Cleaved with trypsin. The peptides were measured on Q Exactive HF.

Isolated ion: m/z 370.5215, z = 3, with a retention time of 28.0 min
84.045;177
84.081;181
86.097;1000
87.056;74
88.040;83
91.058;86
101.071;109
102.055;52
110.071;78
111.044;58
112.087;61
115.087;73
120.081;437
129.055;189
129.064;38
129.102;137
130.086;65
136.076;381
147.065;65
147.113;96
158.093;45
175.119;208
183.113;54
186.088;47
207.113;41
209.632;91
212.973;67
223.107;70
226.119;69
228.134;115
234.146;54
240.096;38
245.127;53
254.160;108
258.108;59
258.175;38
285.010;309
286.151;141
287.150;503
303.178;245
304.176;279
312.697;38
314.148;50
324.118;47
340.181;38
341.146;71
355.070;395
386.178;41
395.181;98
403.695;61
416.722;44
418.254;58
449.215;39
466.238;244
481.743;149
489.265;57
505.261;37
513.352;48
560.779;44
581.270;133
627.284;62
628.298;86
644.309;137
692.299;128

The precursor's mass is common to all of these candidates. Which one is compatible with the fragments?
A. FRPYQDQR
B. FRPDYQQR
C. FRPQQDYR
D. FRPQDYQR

FRPQDYQR, candidate D.

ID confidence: firm, 99%
Peak assignments: 287.150 = b2-17, 120.081 = immonium F, 136.076 = immonium Y, 304.176 = b2, 303.178 = y2, 466.238 = y3, 175.119 = y1, 84.045 = immonium Q-17, 481.743 = y7(2+), 286.151 = y2-17, 644.309 = b5, 581.270 = y4, 692.299 = y5-17, 101.071 = immonium Q, 254.160 = internal RP, 395.181 = b6-18(2+), 88.040 = immonium D, 341.146 = internal PQD, 226.119 = internal PQ, 627.284 = b5-17, 112.087 = immonium R-17, 403.695 = y6(2+), 314.148 = b5-17(2+), 158.093 = y1-17, 449.215 = y3-17